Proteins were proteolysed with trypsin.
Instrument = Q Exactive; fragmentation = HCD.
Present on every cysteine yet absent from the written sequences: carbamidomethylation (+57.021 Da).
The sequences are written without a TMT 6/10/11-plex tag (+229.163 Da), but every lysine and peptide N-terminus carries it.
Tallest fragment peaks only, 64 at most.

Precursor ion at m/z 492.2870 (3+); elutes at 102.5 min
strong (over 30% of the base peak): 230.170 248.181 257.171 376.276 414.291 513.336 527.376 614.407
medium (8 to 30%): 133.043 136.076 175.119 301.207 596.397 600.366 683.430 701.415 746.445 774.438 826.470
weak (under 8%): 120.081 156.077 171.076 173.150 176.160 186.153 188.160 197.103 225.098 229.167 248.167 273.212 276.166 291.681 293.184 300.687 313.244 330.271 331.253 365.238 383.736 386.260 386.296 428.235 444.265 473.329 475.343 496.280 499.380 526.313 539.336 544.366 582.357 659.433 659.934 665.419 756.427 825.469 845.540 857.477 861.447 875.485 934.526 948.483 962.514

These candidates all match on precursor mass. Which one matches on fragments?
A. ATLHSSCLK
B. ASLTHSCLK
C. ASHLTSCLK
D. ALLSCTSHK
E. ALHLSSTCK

D, sequence ALLSCTSHK. Matches among the b and y ions: 3 for A, 3 for B, 3 for C, 15 for D and 3 for E.

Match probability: 99%
Labelled peaks: 133.043 immonium C(cam), 197.103 internal SH-28, 225.098 internal SH, 230.170 whole tag, 257.171 y2(2+), 273.212 a1, 291.681 y3-18(2+), 300.687 y3(2+), 301.207 b1, 376.276 y1, 386.296 a2, 414.291 b2, 499.380 a3, 513.336 y2, 527.376 b3, 582.357 y3-18, 596.397 b4-18, 600.366 y3, 614.407 b4, 701.415 y4, 746.445 a5, 756.427 b5-18, 774.438 b5, 857.477 b6-18, 861.447 y5, 875.485 b6, 934.526 a7, 948.483 y6, 962.514 b7